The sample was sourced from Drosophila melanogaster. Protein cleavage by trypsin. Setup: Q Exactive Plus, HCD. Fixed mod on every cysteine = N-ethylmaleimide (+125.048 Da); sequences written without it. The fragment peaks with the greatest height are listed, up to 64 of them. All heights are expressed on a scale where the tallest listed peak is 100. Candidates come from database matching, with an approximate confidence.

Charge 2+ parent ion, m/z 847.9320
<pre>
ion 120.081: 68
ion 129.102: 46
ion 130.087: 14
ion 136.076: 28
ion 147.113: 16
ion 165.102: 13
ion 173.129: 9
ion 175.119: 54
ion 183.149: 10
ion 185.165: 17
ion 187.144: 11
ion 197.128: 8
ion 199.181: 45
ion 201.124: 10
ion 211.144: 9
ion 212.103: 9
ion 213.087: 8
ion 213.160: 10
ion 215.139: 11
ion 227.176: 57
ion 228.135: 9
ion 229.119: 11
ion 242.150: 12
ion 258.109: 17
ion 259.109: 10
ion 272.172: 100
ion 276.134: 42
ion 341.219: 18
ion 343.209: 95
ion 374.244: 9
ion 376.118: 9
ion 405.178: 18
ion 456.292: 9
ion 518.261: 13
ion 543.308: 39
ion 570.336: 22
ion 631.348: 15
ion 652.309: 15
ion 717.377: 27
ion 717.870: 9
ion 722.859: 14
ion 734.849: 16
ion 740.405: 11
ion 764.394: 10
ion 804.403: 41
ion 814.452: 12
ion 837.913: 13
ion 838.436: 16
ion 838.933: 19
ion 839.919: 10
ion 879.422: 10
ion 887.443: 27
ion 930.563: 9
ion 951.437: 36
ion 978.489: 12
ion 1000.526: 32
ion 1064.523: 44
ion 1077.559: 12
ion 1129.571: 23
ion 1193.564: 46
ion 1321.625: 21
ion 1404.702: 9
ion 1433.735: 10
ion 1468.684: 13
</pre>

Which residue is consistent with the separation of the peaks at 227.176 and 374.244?
For a gap of 147.068, the match is phenylalanine (F), with residue mass 147.068.

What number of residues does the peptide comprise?
It has 14 residues.

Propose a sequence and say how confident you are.
LLFQELM(ox)SM(ox)NIAPR (0.99)

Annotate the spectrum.
120.08 immonium F; 175.12 y1; 199.18 a2; 227.18 b2; 228.14 internal NI; 258.11 internal QE; 272.17 y2; 276.13 internal FQ; 343.21 y3; 374.24 b3; 405.18 internal FQE; 456.29 y4; 518.26 internal LFQE; 570.34 y5; 631.35 b5; 652.31 y11-18(2+); 717.38 y6; 734.85 y12(2+); 740.41 y7-64; 804.40 y7; 838.93 parent-18(2+); 887.44 y8-64; 951.44 y8; 978.49 b8; 1000.53 y9-64; 1064.52 y9; 1129.57 y10-64; 1193.56 y10; 1321.63 y11; 1404.70 y12-64; 1468.68 y12

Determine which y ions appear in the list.
y1, y2, y3, y4, y5, y6, y7, y8, y9, y10, y11 and y12.

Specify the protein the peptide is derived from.
DNA-directed RNA polymerase II subunit RPB2 (Polr2B, P08266), residues 1159 to 1172.

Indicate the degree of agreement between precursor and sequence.
The error is -2.2 ppm relative to the theoretical m/z of 847.9339.